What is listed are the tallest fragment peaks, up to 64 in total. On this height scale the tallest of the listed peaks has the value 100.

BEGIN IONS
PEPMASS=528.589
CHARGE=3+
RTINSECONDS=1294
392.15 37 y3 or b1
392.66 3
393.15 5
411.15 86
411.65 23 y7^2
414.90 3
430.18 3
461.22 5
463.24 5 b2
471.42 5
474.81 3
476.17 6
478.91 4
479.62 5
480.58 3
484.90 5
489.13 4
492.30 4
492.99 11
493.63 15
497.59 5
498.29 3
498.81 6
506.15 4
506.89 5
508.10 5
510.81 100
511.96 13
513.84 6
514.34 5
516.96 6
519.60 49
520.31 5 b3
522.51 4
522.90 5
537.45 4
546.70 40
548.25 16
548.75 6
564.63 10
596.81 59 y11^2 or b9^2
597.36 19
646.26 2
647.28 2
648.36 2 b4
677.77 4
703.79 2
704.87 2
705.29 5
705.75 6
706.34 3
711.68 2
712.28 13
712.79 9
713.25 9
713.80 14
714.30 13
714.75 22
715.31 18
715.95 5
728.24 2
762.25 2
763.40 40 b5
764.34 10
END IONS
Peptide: [TMTpro]-SAGQDGTRDGC[Carbamidomethyl]R (confidence 99%)
Monoisotopic mass: 1582.7443 Da; Matched intensity: 21%; Bond coverage: 4 of 11; Species: Streptomyces formicae; Observed mass: 1582.745 Da; Stretches of unproven order: S1-A2, G6-R12

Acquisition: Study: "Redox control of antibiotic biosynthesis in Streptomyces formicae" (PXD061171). Source species: Streptomyces formicae. Recorded for this sample: material: whole-cell biomass; medium: SFM agar; time: 5 days growth. Proteolytic enzyme: trypsin. Data were collected with CID fragmentation on Orbitrap Eclipse. MS2 resolution: low (0.5 m/z tolerance).